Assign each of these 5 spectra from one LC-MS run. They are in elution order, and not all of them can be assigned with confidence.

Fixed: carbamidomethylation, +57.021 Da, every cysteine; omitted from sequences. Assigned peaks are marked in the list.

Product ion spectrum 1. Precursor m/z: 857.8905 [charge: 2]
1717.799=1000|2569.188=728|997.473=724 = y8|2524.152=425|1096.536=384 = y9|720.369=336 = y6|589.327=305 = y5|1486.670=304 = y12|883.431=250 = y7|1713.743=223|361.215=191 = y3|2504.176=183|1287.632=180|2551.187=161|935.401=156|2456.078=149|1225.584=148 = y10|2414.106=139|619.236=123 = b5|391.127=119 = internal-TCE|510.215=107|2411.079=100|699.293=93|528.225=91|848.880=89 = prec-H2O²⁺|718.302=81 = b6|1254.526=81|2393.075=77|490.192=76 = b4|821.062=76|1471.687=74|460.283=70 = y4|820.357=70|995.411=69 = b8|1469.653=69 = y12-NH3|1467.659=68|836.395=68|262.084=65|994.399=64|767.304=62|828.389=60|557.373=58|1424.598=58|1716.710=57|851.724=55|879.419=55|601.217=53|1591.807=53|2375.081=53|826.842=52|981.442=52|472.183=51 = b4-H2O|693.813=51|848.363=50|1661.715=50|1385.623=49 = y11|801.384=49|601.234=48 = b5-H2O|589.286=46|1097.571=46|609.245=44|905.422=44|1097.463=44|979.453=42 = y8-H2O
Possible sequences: {"EVTCEVNYMEVSVR": "confident, 99%"}
Elemental formula: C71H115N19O26S2
Precursor neutral mass: 1713.766 Da
Order taken from the database: E1-V2, S12-R14

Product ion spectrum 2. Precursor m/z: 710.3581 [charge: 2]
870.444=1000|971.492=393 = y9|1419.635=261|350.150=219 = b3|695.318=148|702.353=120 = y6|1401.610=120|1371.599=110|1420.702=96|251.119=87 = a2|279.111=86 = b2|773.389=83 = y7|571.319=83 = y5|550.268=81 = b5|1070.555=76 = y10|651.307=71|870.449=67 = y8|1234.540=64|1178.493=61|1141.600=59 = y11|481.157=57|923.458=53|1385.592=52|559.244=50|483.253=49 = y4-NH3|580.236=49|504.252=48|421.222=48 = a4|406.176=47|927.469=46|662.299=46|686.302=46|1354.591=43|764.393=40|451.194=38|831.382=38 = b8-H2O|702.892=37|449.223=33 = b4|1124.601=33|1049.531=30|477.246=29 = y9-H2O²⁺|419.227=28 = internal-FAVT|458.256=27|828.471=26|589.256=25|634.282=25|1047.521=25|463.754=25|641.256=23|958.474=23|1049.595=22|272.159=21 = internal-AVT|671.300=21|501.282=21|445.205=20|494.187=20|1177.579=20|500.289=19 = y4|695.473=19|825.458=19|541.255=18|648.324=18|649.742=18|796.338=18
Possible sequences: {"MFAVTPAMAPVER": "confident, 99%"}
Elemental formula: C63H102N16O17S2
Precursor neutral mass: 1418.702 Da
Order taken from the database: M1-F2, P10-R13

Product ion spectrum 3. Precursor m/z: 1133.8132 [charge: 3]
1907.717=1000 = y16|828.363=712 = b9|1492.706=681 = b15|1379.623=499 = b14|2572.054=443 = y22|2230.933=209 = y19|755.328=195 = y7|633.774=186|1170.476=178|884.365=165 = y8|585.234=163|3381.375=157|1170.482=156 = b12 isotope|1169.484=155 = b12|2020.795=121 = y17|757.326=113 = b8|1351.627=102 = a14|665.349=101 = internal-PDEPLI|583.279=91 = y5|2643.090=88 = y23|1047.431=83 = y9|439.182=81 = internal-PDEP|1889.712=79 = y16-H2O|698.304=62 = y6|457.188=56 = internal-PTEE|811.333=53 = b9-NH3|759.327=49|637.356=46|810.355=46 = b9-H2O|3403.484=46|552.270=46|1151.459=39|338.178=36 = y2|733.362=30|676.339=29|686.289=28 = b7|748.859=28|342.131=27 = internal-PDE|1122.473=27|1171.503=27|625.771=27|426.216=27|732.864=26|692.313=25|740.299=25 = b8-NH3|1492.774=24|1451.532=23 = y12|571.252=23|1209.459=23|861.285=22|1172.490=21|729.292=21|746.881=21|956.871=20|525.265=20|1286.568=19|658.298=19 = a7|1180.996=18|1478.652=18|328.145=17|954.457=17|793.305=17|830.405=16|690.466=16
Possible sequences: {"VPSCGNAAAPDEPLIPTEEEDCYEGDGTSYR": "fairly confident, 90%"}
Elemental formula: C141H211N37O57S2
Precursor neutral mass: 3398.418 Da
Order taken from the database: V1-A7, P10-E12, P13-L14, P16-E19, E20-C22, G27-S29, Y30-R31

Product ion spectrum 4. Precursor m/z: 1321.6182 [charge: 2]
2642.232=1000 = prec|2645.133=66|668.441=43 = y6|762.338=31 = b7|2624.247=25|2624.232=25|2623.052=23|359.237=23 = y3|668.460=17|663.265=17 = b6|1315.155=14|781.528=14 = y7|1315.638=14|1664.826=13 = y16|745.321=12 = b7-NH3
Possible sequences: {"NAFSQDVSEFGM(+15.99)DGSSGELPLVAIR": "fairly confident, 90%"}
Elemental formula: C113H176N30O41S
Precursor neutral mass: 2641.222 Da
Order taken from the database: N1-D6, S8-E9, F10-E18, P20-V22, A23-R25

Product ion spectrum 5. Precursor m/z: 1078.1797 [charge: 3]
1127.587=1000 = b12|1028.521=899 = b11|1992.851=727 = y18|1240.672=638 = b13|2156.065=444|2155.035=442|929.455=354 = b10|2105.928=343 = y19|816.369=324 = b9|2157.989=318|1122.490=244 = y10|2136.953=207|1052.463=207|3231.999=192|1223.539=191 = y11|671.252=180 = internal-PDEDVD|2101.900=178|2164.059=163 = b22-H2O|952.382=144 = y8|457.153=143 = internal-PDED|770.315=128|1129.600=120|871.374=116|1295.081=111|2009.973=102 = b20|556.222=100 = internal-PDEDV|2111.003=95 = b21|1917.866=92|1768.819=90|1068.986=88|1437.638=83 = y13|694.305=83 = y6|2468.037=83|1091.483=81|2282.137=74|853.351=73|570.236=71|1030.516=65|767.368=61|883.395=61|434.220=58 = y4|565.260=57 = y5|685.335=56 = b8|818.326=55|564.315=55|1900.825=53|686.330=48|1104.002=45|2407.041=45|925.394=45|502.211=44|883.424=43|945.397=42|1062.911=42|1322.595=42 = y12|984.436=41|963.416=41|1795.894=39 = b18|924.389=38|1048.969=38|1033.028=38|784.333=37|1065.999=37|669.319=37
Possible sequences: {"LPM(+15.99)AGGAAMLVVLPDEDVDVTAVEEEMTGEK": "leaning, 80%", "LPMAGGAAM(+15.99)LVVLPDEDVDVTAVEEEMTGEK": "doubtful, 5%"}
Same sequence; the site is what is uncertain.
Precursor neutral mass: 3231.517 Da

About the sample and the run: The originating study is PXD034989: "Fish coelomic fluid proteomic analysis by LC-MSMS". Protein digestion was performed with trypsin. Spectra were acquired on timsTOF Pro.